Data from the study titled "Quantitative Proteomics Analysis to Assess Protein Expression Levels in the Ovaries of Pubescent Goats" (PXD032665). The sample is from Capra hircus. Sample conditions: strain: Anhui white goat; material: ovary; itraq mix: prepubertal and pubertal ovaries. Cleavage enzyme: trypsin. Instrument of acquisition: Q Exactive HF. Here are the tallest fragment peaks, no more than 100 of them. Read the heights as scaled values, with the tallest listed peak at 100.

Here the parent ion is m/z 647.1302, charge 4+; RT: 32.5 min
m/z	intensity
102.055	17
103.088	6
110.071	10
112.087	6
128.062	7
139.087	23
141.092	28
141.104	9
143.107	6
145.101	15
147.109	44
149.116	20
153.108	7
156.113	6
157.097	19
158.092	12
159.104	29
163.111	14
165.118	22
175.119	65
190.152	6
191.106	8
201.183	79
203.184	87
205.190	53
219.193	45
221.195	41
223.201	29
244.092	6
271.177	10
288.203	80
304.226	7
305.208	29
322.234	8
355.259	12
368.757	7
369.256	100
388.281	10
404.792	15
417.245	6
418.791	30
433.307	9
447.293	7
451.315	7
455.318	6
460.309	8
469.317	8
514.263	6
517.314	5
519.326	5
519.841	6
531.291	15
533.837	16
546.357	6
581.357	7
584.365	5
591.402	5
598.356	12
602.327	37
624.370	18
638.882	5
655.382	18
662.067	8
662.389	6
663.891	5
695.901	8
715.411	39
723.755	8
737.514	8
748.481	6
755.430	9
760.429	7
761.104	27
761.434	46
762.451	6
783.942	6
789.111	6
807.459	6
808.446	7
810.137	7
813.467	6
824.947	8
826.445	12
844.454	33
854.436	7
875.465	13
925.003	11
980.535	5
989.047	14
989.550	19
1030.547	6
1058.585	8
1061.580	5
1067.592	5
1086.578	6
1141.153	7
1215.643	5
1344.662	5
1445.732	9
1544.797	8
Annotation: E immonium at 102.055, R-NH3 immonium at 112.087, y1-NH3 at 158.092, y1 at 175.119, y2-NH3 at 271.177, y2 at 288.203, b1++ at 369.256, y3 at 417.245, b2++ at 418.791, b3-H2O++ at 460.309, b3++ at 469.317, y4-NH3 at 514.263, y4 at 531.291, b4++ at 533.837, b7+++ at 581.357, b5++ at 598.356, y5 at 602.327, b8+++ at 624.370, y8++ at 638.882, b6++ at 655.382, b9+++ at 662.067, y9++ at 695.901, y6 at 715.411, b11+++ at 723.755, b1 at 737.514, y10++ at 760.429, y11++ at 824.947, y7-H2O at 826.445, y7 at 844.454, y12++ at 875.465, y13++ at 925.003, b12-NH3++ at 1141.153
Peptide call: [iTRAQ8plex]-K[iTRAQ8plex]VTEENK[iTRAQ8plex]ELANELR, probability 99%
PTMs: an iTRAQ 8-plex tag on the N-terminus, an iTRAQ 8-plex tag on K1 and an iTRAQ 8-plex tag on K7; Molecular formula: C91[13C]21H193N30[15N]3O35; Mass error: -1.4 ppm; Matched intensity: 39%; Protein: Thrombospondin-1 (THBS1, A0A452F1G2); Residues: 348-361; Taxon: Capra hircus; Precursor neutral mass: 2584.492 Da; Order not fixed by the main ion series: none